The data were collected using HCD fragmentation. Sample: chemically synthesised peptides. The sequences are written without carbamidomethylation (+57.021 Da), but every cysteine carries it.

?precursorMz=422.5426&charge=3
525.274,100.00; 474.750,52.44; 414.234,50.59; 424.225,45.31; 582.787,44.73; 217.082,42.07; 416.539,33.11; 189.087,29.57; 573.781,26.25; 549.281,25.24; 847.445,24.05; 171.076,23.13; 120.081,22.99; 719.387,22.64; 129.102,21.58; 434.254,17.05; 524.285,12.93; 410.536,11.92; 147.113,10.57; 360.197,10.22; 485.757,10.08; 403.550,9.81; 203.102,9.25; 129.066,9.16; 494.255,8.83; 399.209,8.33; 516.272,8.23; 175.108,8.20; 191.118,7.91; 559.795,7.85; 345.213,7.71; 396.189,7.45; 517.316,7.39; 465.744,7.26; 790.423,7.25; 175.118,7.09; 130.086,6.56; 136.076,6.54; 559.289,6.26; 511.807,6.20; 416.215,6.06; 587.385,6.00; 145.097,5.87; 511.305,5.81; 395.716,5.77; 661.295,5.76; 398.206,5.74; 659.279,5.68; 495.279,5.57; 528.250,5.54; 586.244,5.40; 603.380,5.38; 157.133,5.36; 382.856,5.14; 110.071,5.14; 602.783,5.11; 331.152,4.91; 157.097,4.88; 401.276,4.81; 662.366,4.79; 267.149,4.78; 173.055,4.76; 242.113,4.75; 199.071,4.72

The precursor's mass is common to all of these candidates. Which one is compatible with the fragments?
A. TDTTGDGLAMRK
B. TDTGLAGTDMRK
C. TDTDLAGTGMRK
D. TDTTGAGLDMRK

Pick D, TDTTGAGLDMRK. b and y ion matches: 10 for A, 7 for B, 6 for C and 14 for D.

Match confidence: confident, 99%
Interpreted peaks:
| m/z | ion |
|---|---|
| 147.113 | y1 |
| 434.254 | y3 |
| 549.281 | y4 |
| 662.366 | y5 |
| 719.387 | y6 |
| 360.197 | y6²⁺ |
| 790.423 | y7 |
| 395.716 | y7²⁺ |
| 847.445 | y8 |
| 424.225 | y8²⁺ |
| 474.750 | y9²⁺ |
| 525.274 | y10²⁺ |
| 582.787 | y11²⁺ |
| 217.082 | b2 |
| 129.102 | y1-H2O |
| 130.086 | y1-NH3 |
| 465.744 | y9-H2O²⁺ |
| 516.272 | y10-H2O²⁺ |
| 573.781 | y11-H2O²⁺ |
| 199.071 | b2-H2O |
| 586.244 | b7-H2O |
| 189.087 | a2 |
| 416.539 | prec-H2O³⁺ |
| 129.066 | int. GA |
| 175.108 | int. TT-CO |
| 203.102 | int. TT |